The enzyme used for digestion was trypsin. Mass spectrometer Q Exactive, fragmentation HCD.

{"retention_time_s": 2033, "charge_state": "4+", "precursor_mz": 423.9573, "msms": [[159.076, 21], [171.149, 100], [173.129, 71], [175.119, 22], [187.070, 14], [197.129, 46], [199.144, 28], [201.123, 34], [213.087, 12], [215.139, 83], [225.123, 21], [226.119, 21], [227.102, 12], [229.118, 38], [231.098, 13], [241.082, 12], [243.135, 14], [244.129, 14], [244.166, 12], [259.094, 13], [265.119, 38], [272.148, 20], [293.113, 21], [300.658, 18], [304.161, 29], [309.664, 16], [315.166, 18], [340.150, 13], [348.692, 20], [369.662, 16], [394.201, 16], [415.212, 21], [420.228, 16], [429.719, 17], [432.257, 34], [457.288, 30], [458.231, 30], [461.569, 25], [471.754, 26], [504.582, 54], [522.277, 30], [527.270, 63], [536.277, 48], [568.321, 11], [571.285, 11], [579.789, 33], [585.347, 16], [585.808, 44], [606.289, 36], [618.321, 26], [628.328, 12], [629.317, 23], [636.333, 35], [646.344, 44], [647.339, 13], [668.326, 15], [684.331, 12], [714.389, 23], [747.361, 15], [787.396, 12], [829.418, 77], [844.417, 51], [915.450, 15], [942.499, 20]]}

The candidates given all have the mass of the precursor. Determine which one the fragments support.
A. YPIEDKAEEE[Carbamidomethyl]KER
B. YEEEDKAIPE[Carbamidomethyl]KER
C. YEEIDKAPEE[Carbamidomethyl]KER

Choose C, YEEIDKAPEE[Carbamidomethyl]KER. Counting the matched b and y ions gives 6 for A, 7 for B and 13 for C.

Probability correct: 0.85
Peak assignments:
175.119	y(1)
265.119	a(2)
293.113	b(2)
300.658	y(4)-H2O^2+
304.161	y(2)
309.664	y(4)^2+
315.166	int DKA
432.257	y(3)
458.231	y(7)^2+
522.277	y(8)^2+
579.789	y(9)^2+
618.321	y(4)
636.333	y(10)^2+
747.361	y(5)
844.417	y(6)
915.450	y(7)